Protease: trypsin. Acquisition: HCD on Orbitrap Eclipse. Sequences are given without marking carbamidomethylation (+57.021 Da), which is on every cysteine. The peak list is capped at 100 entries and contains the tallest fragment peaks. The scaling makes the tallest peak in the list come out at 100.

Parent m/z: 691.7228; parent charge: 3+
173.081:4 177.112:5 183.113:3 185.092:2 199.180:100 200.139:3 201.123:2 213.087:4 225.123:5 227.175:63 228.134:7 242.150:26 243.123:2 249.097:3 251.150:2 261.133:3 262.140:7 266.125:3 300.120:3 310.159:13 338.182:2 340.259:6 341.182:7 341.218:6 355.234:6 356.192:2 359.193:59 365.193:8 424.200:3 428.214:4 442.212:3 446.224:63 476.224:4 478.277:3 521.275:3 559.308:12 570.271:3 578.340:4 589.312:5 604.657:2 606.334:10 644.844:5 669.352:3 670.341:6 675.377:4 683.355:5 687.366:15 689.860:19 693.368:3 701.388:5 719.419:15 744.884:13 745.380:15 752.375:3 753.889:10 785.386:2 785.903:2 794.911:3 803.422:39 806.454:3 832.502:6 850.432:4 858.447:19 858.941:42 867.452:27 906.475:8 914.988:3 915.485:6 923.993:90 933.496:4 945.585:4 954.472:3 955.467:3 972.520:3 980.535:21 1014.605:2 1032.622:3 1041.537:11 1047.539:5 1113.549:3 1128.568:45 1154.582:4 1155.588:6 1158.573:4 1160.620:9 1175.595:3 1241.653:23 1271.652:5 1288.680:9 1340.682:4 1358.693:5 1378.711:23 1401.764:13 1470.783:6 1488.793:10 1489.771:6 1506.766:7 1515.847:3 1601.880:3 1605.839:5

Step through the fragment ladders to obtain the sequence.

The precursor, m/z 691.7228 with charge state 3+, has neutral mass 2072.147 Da.

Reading the y ions from the C-terminus, with water plus a proton (19.018) as the start:
y2 262.140: +243.122 = a gap that may be D + K, or R + S (this step gives no order)
y3 359.193: +97.053 = P
y4 446.224: +87.031 = S
y5 559.308: +113.084 = L/I
y6 687.366: +128.058 = Q
y7 1041.537: +354.171 = K(+226.08)
y8 1128.568: +87.031 = S
y9 1241.653: +113.085 = L/I
y10 1378.711: +137.058 = H
y11 1506.766: +128.055 = Q
y12 1605.839: +99.073 = V
From the last y ion to the whole peptide (MH+): 467.31 = an unresolved gap

With a proton (1.007) as the starting point, the b ladder from the N-terminus reads:
b2 227.175: +226.168 = a gap consistent with L/I + L/I
b3 340.259: +113.084 = L/I
b ion 832.502: +492.243 = an unresolved gap
b ion 945.585: +113.083 = L/I
b ion 1032.622: +87.037 = S

b 340.259 plus y 1605.839 differs from the neutral mass plus two protons by 128.06 = Q

Putting the steps together: [gap 226.168]LQVQHLSK[Biotin]QLSP[gap 243.122]. This is not a full sequence. L = Leu or Ile.

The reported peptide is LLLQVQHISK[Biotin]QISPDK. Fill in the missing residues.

Gap 226.168 -> LL (226.168)
Gap 243.122 -> DK (243.122)
Calculated mass 2072.145 Da; observed 2072.147 Da.

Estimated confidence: 0.90
What each peak is: y2+ 262.140 | y3+ 359.193 | y4+ 446.224 | y5+ 559.308 | y6+ 687.366 | y7+ 1041.537 | y7++ 521.275 | y8+ 1128.568 | y9+ 1241.653 | y10+ 1378.711 | y10++ 689.860 | y11+ 1506.766 | y11++ 753.889 | y12+ 1605.839 | y12++ 803.422 | y13++ 867.452 | y14++ 923.993 | y15++ 980.535 | b2+ 227.175 | b3+ 340.259 | b7+ 832.502 | b8+ 945.585 | b9+ 1032.622 | y3-H2O+ 341.182 | y4-H2O+ 428.214 | y6-H2O+ 669.352 | y6-NH3+ 670.341 | y11-H2O++ 744.884 | y11-NH3++ 745.380 | y12-NH3++ 794.911 | y13-H2O++ 858.447 | y13-NH3++ 858.941 | y14-H2O++ 914.988 | y14-NH3++ 915.485 | b9-H2O+ 1014.605 | a2+ 199.180 | internal IS-H2O 183.113 | internal SP 185.092 | internal QV-CO 200.139 | internal IS 201.123 | internal PD 213.087 | internal QV 228.134 | internal LQ 242.150 | internal HI 251.150 | internal QH 266.125 | internal SPD 300.120 | internal HIS 338.182 | internal LQV 341.218 | internal LLQ 355.234 | internal QVQ 356.192 | internal VQH 365.193 | internal SK[Biotin]-H2O 424.200 | internal SK[Biotin] 442.212 | internal VQHI 478.277 | internal SK[Biotin]Q 570.271 | internal ISK[Biotin]Q 683.355